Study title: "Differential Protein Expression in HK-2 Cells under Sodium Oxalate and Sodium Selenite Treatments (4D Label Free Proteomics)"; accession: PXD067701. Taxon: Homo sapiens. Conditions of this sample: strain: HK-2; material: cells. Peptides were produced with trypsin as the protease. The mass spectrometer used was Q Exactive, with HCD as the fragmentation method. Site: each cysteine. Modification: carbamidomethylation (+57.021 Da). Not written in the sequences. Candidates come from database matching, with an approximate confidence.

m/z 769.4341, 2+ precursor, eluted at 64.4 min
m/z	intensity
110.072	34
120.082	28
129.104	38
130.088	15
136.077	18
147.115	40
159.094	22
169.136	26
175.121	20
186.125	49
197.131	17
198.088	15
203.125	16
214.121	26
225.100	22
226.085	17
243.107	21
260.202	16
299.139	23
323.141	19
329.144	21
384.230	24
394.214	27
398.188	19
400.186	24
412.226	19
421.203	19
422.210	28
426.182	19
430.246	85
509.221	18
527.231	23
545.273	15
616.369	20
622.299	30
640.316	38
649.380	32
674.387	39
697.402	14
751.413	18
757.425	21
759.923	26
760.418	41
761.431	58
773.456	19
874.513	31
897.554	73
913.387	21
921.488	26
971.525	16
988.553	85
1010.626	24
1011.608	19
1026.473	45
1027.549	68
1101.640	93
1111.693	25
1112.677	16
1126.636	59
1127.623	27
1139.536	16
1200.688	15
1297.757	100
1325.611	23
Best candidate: SGPGIVGNVLVDPSAR, 0.99
Precursor mass error: +18.0 ppm
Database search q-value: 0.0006
Source protein: Mannose-1-phosphate guanylyltransferase catalytic subunit beta (GMPPB, Q9Y5P6)
Position in protein: 246-261
Organism: Homo sapiens
Measured neutral mass: 1536.854 Da
Peptide ends: one end was not made by the enzyme
Residues the ladder does not order: S1-G2, P3-G4, V6-V9, L10-V11, P13-A15
Fragment annotation: 175.121 y1; 214.121 a3; 299.139 b4; 384.230 a5; 394.214 b5-H2O; 412.226 b5; 430.246 y4; 545.273 y5; 697.402 y14²⁺; 757.425 y7; 760.418 parent-H2O²⁺; 1126.636 y11